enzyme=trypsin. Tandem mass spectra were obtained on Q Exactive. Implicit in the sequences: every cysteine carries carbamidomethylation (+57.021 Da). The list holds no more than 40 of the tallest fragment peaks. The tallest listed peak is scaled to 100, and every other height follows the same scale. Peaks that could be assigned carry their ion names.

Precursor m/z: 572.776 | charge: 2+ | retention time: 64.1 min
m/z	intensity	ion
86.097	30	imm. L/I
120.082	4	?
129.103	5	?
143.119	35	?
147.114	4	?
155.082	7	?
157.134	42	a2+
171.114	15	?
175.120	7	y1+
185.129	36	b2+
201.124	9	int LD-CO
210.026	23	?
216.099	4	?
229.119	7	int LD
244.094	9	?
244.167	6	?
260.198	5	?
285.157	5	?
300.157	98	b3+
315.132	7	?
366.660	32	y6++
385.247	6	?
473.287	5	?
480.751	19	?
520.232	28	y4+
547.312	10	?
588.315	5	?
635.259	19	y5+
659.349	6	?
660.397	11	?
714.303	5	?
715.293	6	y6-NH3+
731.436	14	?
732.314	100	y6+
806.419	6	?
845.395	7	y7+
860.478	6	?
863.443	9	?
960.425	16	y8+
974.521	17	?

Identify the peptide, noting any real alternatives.
ALDLPN(+0.98)CNAR
How sure: 0.98